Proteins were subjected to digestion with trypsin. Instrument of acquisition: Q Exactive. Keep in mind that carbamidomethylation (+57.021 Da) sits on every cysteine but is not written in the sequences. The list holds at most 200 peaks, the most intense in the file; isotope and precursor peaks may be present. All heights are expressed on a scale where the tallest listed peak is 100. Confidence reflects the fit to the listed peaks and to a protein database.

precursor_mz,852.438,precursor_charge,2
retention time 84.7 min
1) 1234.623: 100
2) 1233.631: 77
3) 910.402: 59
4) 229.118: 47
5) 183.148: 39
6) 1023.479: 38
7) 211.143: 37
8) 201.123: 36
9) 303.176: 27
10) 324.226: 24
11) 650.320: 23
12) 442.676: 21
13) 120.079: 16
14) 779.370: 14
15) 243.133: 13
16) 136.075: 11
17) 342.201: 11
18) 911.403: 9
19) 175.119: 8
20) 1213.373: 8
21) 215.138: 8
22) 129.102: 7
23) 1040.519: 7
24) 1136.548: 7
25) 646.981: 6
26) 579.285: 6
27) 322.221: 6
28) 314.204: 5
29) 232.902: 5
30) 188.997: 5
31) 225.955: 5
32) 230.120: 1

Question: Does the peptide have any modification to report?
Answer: The answer is no.

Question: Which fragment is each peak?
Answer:
120.079 Imm-F
175.119 y1
183.148 internal PL-CO
201.123 a2
211.143 internal PL
215.138 internal IE-CO
229.118 b2
230.120 b2 isotope
243.133 internal IE
303.176 y2
314.204 a3
324.226 internal PLL
342.201 b3
579.285 y4
650.320 y5
779.370 y6
910.402 y7
911.403 y7 isotope
1023.479 y8
1233.631 y10
1234.623 y10 isotope

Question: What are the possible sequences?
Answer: IDIEPLLMEAFEQR 99%

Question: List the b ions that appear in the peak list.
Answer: b2 and b3.

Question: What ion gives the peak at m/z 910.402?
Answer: Ion y7 is the peak at m/z 910.402: the last 7 residues (MEAFEQR), charge 1+.

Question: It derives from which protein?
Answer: Probable tRNA sulfurtransferase (thiI, A0AA87TEW9, Treponema medium), residues 368 to 381.